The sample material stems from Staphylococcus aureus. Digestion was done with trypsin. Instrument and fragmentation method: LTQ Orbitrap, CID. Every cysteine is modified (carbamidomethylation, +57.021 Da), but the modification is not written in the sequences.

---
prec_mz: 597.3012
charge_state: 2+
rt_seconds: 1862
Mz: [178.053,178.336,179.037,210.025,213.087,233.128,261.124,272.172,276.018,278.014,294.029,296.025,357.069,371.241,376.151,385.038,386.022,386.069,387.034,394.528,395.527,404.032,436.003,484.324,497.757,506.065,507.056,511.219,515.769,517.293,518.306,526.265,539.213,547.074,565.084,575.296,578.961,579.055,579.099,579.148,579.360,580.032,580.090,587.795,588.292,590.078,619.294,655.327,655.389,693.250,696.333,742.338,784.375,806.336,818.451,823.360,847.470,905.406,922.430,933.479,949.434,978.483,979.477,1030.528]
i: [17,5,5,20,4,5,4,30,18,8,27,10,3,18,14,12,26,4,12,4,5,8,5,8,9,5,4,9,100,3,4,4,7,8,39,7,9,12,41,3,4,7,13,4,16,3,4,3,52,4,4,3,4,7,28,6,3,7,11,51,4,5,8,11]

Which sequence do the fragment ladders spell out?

Precursor record: m/z 597.3012 | charge 2+ | neutral mass 1192.588 Da.

y ions, from the C-terminus, starting at water plus a proton (19.018):
y2 272.172: +253.154 = maybe P + R; order not shown
y3 371.241: +99.069 = V
y4 484.324: +113.083 = L/I
y6 655.389: +171.065 = maybe G + N; order not shown
y7 818.451: +163.062 = Y
y8 933.479: +115.028 = D
y9 1030.528: +97.049 = P
Mass difference, last y ion to MH+: 163.07 = Y

b series read N-terminus first; origin at a proton (1.007):
b2 261.124: +260.117 = maybe L/I + M(+15.99), or P + Y; order not shown
b3 376.151: +115.027 = D
b4 539.213: +163.062 = Y
b? 823.360: +284.147 = maybe F + H, or Q + R; order not shown
b? 922.430: +99.070 = V
What remains between the final b ion and the whole peptide (MH+, less water)? 253.15 = maybe P + R; order not shown

These singly charged ions give only part of the sequence: YPDY[171.065]LV[253.154]. Read L as L or I.

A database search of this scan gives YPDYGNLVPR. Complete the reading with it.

171.065: GN, 171.064 by calculation
253.154: PR, 253.154 by calculation
Its calculated mass is 1192.588 Da, and the precursor gives 1192.588.

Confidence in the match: 99%
Annotated peaks: 272.172 -> y(2), 371.241 -> y(3), 484.324 -> y(4), 655.389 -> y(6), 818.451 -> y(7), 933.479 -> y(8), 1030.528 -> y(9), 515.769 -> y(9)++, 261.124 -> b(2), 376.151 -> b(3), 539.213 -> b(4), 823.360 -> b(7), 922.430 -> b(8), 693.250 -> b(6)-NH3, 806.336 -> b(7)-NH3, 905.406 -> b(8)-NH3, 233.128 -> a(2), 511.219 -> a(4), 588.292 -> precursor-H2O++, 213.087 -> int(PD)